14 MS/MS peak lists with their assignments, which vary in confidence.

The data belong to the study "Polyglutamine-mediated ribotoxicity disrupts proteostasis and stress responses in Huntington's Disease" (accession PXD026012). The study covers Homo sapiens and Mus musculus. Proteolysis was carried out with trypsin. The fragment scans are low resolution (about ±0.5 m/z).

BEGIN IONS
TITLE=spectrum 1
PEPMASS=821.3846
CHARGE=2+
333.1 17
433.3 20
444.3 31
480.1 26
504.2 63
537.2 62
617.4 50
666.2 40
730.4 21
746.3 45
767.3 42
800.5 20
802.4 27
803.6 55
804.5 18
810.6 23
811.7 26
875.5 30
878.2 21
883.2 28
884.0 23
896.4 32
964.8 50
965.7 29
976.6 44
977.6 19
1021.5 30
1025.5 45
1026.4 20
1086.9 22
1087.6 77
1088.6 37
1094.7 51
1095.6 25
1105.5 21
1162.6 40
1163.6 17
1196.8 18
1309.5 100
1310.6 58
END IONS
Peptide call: (carb)-LLYAIEETEGFGQE
Reliability: 0.90
Modifications: carbamylation on the N-terminus; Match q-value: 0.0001
Matched peaks:
m/z 333.1: y3+
m/z 433.3: b3+
m/z 480.1: y4+
m/z 504.2: b4+
m/z 537.2: y5+
m/z 617.4: b5+
m/z 666.2: y6+
m/z 746.3: b6+
m/z 767.3: y7+
m/z 875.5: b7+
m/z 878.2: y8-H2O+
m/z 896.4: y8+
m/z 976.6: b8+
m/z 977.6: b8+ isotope
m/z 1025.5: y9+
m/z 1026.4: y9+ isotope
m/z 1087.6: b9-H2O+
m/z 1088.6: b9-H2O+ isotope
m/z 1105.5: b9+
m/z 1162.6: b10+
m/z 1163.6: b10+ isotope
m/z 1309.5: b11+
m/z 1310.6: b11+ isotope

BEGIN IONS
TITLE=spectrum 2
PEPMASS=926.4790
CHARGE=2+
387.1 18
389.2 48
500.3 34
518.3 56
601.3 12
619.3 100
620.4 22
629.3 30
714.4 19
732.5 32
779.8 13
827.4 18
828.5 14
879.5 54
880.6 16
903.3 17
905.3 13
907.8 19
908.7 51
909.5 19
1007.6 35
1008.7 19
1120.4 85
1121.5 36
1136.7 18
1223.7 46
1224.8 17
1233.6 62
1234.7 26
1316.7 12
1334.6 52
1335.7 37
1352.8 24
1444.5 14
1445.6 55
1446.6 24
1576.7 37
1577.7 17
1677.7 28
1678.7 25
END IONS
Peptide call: (carb)-MVLLESEQFLTELTR
Reliability: 0.90
Modifications: carbamylation on the N-terminus; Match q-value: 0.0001
Matched peaks:
m/z 387.1: b3+
m/z 389.2: y3+
m/z 500.3: b4+
m/z 518.3: y4+
m/z 601.3: a5+ or y5-H2O+
m/z 619.3: y5+
m/z 620.4: y5+ isotope
m/z 629.3: b5+
m/z 714.4: y6-H2O+
m/z 732.5: y6+
m/z 827.4: b7-H2O+
m/z 879.5: y7+
m/z 880.6: y7+ isotope
m/z 1007.6: y8+
m/z 1008.7: y8+ isotope
m/z 1120.4: b9+
m/z 1121.5: b9+ isotope
m/z 1136.7: y9+
m/z 1223.7: y10+
m/z 1224.8: y10+ isotope
m/z 1233.6: b10+
m/z 1234.7: b10+ isotope
m/z 1316.7: b11-H2O+
m/z 1334.6: b11+
m/z 1335.7: b11+ isotope
m/z 1352.8: y11+
m/z 1445.6: b12-H2O+
m/z 1576.7: b13+
m/z 1577.7: b13+ isotope
m/z 1677.7: b14+ or y14+

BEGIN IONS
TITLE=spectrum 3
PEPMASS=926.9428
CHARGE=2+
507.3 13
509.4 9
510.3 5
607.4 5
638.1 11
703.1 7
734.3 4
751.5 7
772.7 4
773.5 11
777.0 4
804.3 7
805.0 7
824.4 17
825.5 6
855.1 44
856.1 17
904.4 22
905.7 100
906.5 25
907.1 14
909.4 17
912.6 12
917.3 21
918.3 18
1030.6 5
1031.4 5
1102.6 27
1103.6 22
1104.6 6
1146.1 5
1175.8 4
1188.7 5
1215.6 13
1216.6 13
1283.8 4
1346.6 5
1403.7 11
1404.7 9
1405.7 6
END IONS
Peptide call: (carb)-TTGFGMIYDSLDYAKK
Reliability: 0.85
Modifications: carbamylation on the N-terminus; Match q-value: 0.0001
Matched peaks:
m/z 507.3: b5+
m/z 509.4: y4+
m/z 607.4: y5-NH3+
m/z 734.3: b7-NH3+
m/z 751.5: b7+
m/z 824.4: y7+
m/z 825.5: y7+ isotope
m/z 855.1: y15++
m/z 1102.6: y9+
m/z 1103.6: y9+ isotope
m/z 1215.6: y10+
m/z 1346.6: y11+
m/z 1403.7: y12+
m/z 1404.7: y12+ isotope

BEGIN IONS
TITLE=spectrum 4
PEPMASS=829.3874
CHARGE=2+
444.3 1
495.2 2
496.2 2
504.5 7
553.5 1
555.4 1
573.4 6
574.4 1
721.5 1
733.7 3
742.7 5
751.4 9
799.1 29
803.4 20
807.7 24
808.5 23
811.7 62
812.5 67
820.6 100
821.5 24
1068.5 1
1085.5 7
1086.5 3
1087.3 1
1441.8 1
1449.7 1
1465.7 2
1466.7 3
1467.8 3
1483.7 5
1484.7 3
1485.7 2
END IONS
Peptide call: (carb)-TNYNDRYDEIRR
Reliability: 0.35
Matched peaks:
m/z 444.3: y3+
m/z 495.2: y7-H2O++
m/z 504.5: y7++
m/z 573.4: y4+
m/z 574.4: y4+ isotope
m/z 742.7: b11++
m/z 820.6: precursor-H2O++
m/z 1068.5: b8-NH3+
m/z 1085.5: b8+
m/z 1086.5: b8+ isotope
m/z 1465.7: b11-H2O+
m/z 1466.7: b11-NH3+
m/z 1467.8: b11-NH3+ isotope
m/z 1483.7: b11+
m/z 1484.7: b11+ isotope

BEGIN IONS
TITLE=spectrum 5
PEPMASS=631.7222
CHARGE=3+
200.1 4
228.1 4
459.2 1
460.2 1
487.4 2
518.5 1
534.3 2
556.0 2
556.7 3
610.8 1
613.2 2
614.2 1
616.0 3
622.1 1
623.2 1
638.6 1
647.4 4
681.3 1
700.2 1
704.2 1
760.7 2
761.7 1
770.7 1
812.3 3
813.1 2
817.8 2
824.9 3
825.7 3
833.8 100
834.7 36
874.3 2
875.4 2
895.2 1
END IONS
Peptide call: NIPGITLLNVSK(carb)LNILK
Reliability: 0.30
Matched peaks:
m/z 200.1: a2+
m/z 228.1: b2+
m/z 647.4: b12++
m/z 817.8: b15++
m/z 833.8: y15++
m/z 874.3: b16++

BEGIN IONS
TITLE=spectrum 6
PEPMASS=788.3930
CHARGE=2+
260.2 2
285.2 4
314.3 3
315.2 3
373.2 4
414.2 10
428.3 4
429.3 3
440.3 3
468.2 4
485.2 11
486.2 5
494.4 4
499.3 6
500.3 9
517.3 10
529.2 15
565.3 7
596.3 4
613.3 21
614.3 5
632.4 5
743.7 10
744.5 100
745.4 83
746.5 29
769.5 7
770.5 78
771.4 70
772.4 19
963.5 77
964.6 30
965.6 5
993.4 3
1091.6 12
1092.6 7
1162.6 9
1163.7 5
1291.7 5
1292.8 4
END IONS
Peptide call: (cam)-LNEAQPSTIATSMR
Reliability: 0.35
Matched peaks:
m/z 285.2: b2+
m/z 414.2: b3+
m/z 468.2: b4-NH3+
m/z 485.2: b4+
m/z 486.2: b4+ isotope
m/z 494.4: y4+
m/z 565.3: y5+
m/z 596.3: b5-NH3+
m/z 613.3: b5+
m/z 614.3: b5+ isotope
m/z 963.5: y9+
m/z 964.6: y9+ isotope
m/z 993.4: b9-H2O+
m/z 1091.6: y10+
m/z 1092.6: y10+ isotope
m/z 1162.6: y11+
m/z 1163.7: y11+ isotope
m/z 1291.7: y12+
m/z 1292.8: y12+ isotope

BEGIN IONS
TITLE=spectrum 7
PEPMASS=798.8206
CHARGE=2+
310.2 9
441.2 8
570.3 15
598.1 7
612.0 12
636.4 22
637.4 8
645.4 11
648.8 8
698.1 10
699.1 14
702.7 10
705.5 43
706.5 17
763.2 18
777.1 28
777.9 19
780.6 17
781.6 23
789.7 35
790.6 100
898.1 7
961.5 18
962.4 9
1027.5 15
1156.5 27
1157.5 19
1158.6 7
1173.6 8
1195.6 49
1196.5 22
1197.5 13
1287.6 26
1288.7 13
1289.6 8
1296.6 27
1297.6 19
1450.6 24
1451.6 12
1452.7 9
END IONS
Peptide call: NSVTPDMMEEMYK with a sodium ion in place of a proton (+21.982 Da); the site is not settled
Reliability: 0.90
Matched peaks:
m/z 310.2: y2+
m/z 441.2: y3+
m/z 570.3: y4+
m/z 598.1: y9++
m/z 636.4: b6+
m/z 637.4: b6+ isotope
m/z 648.8: y10++
m/z 789.7: precursor-H2O++
m/z 961.5: y7+
m/z 962.4: y7+ isotope
m/z 1027.5: b9+
m/z 1156.5: b10+
m/z 1157.5: b10+ isotope
m/z 1195.6: y9+
m/z 1196.5: y9+ isotope
m/z 1287.6: b11+
m/z 1288.7: b11+ isotope
m/z 1296.6: y10+
m/z 1297.6: y10+ isotope
m/z 1450.6: b12+
m/z 1451.6: b12+ isotope

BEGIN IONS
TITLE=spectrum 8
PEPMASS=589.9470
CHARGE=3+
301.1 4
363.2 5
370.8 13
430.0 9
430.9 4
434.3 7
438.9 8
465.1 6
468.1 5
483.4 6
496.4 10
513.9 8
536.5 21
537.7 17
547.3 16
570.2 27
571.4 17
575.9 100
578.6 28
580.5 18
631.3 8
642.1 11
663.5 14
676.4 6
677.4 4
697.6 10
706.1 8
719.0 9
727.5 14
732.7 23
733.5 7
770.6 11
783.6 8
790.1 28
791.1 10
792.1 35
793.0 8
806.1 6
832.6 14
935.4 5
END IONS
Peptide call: (carb)-NAEQYKDQADKASTR
Reliability: 0.50
Other contenders: NAEQYK(carb)DQADKASTR - 0.35
The peaks do not settle the modification site.
Matched peaks (first sequence):
m/z 363.2: y3+
m/z 434.3: y4+
m/z 438.9: y8++
m/z 468.1: b4-H2O+
m/z 496.4: y9++
m/z 631.3: b5-H2O+
m/z 642.1: y11++
m/z 706.1: y12++
m/z 770.6: y13++
m/z 806.1: y14++

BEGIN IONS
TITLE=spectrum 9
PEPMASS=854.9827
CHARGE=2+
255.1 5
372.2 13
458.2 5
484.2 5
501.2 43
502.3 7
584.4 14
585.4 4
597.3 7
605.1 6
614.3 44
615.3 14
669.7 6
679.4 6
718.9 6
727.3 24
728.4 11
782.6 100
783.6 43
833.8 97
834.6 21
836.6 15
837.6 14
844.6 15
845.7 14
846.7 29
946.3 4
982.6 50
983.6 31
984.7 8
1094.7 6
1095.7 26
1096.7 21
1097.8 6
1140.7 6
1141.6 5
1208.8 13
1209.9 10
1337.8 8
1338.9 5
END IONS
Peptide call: (carb)-TQVELLEAPTPALKR
Reliability: 0.90
Modifications: carbamylation on the N-terminus; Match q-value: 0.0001
Matched peaks:
m/z 255.1: b2-H2O+
m/z 372.2: b3+
m/z 484.2: b4-NH3+
m/z 501.2: b4+
m/z 502.3: b4+ isotope
m/z 584.4: y5+
m/z 585.4: y5+ isotope
m/z 597.3: b5-NH3+
m/z 605.1: y11++
m/z 614.3: b5+
m/z 615.3: b5+ isotope
m/z 669.7: y12++
m/z 718.9: y13++
m/z 727.3: b6+
m/z 728.4: b6+ isotope
m/z 782.6: y7+
m/z 783.6: y7+ isotope
m/z 982.6: y9+
m/z 983.6: y9+ isotope
m/z 1095.7: y10+
m/z 1096.7: y10+ isotope
m/z 1208.8: y11+
m/z 1209.9: y11+ isotope
m/z 1337.8: y12+
m/z 1338.9: y12+ isotope

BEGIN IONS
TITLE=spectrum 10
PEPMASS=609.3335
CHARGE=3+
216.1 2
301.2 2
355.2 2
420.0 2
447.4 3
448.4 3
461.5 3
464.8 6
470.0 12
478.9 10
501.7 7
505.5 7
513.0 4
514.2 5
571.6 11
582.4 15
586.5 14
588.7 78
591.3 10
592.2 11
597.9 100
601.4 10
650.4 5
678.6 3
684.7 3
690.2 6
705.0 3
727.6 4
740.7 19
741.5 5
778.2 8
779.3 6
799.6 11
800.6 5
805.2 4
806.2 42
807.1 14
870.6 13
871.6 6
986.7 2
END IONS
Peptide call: (cam)-GTMTTGHNVADLVVILK
Reliability: 0.70
Matched peaks:
m/z 216.1: b2+
m/z 355.2: y3-H2O+
m/z 448.4: b4+
m/z 470.0: b9-H2O++
m/z 478.9: b9++
m/z 514.2: b10++
m/z 684.7: y6+
m/z 690.2: y13++
m/z 727.6: b14++
m/z 740.7: y14++
m/z 799.6: y7+
m/z 800.6: y7+ isotope
m/z 806.2: y15++
m/z 870.6: y8+
m/z 871.6: y8+ isotope

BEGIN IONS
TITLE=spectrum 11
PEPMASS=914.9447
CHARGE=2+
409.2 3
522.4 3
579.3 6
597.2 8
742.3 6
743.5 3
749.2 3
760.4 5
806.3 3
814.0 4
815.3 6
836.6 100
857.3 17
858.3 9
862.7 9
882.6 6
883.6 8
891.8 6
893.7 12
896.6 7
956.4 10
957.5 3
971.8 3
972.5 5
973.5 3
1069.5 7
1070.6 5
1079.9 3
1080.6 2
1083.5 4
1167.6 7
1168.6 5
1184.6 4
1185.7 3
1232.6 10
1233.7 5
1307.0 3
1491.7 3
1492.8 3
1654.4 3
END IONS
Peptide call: (carb)-NPDQVYLVDYGLAYR
Reliability: 0.90
Modifications: carbamylation on the N-terminus; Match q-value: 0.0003
Matched peaks:
m/z 409.2: y3+
m/z 522.4: y4+
m/z 597.2: b5+
m/z 760.4: b6+
m/z 836.6: y14++
m/z 857.3: y7+
m/z 858.3: y7+ isotope
m/z 956.4: y8+
m/z 957.5: y8+ isotope
m/z 972.5: b8+
m/z 973.5: b8+ isotope
m/z 1232.6: y10+
m/z 1233.7: y10+ isotope
m/z 1491.7: b13+
m/z 1492.8: b13+ isotope

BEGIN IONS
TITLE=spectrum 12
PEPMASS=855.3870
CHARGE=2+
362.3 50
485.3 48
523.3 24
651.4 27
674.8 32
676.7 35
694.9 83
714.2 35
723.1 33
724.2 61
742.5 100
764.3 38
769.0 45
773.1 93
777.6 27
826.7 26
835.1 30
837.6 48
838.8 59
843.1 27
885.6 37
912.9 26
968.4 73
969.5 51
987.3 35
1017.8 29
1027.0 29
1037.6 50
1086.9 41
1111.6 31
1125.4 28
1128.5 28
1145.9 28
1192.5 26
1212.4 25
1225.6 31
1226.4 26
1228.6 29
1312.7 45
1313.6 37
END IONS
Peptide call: (carb)-LLQSPC(cam)PFC(cam)DSPVF
Reliability: 0.30
Matched peaks:
m/z 362.3: y3+
m/z 485.3: b4+
m/z 742.5: b6+
m/z 968.4: y8+
m/z 969.5: y8+ isotope
m/z 1128.5: y9+
m/z 1225.6: y10+
m/z 1312.7: y11+
m/z 1313.6: y11+ isotope

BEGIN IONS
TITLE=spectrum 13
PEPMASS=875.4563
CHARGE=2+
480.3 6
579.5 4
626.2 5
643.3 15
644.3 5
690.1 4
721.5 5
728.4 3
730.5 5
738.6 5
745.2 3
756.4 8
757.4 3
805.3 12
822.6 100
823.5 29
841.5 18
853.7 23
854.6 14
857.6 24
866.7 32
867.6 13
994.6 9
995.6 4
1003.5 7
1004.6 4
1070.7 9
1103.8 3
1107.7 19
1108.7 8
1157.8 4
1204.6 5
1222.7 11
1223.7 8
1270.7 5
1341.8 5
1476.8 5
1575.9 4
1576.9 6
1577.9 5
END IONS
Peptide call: (cam)-VTNRDIIC(cam)QIAYAR
Reliability: 0.70
Matched peaks:
m/z 480.3: y4+
m/z 579.5: b9++
m/z 643.3: b5+
m/z 644.3: b5+ isotope
m/z 690.1: y11++
m/z 721.5: y6+
m/z 728.4: a6+
m/z 756.4: b6+
m/z 757.4: b6+ isotope
m/z 841.5: a7+
m/z 866.7: precursor-H2O++
m/z 994.6: y8+
m/z 995.6: y8+ isotope
m/z 1107.7: y9+
m/z 1108.7: y9+ isotope
m/z 1204.6: y10-H2O+
m/z 1222.7: y10+
m/z 1223.7: y10+ isotope
m/z 1270.7: b10+
m/z 1341.8: b11+
m/z 1476.8: a12+
m/z 1576.9: y13-NH3+
m/z 1577.9: y13-NH3+ isotope

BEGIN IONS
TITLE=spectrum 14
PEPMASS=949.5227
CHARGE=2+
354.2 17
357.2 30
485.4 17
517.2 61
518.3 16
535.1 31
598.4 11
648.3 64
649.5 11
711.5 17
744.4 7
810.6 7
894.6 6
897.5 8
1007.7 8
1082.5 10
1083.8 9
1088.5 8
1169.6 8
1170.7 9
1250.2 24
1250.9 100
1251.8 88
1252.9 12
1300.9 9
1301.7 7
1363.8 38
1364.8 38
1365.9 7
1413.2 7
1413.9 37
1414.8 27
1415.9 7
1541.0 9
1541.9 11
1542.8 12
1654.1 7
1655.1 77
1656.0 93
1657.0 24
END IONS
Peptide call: (carb)-NITYLPAGQSVLLQLPQ
Reliability: 0.90
Modifications: carbamylation on the N-terminus; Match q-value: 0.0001
Matched peaks:
m/z 354.2: b3-H2O+
m/z 357.2: y3+
m/z 485.4: y4+
m/z 517.2: b4-H2O+
m/z 535.1: b4+
m/z 598.4: y5+
m/z 648.3: b5+
m/z 649.5: b5+ isotope
m/z 711.5: y6+
m/z 810.6: y7+
m/z 897.5: y8+
m/z 1007.7: y9-H2O+
m/z 1082.5: y10+
m/z 1088.5: b10+
m/z 1169.6: b11-H2O+
m/z 1170.7: b11-NH3+
m/z 1250.9: y12+
m/z 1251.8: y12+ isotope
m/z 1300.9: b12+
m/z 1301.7: b12+ isotope
m/z 1363.8: y13+
m/z 1364.8: y13+ isotope
m/z 1413.9: b13+
m/z 1414.8: b13+ isotope
m/z 1541.9: b14+
m/z 1542.8: b14+ isotope
m/z 1655.1: b15+
m/z 1656.0: b15+ isotope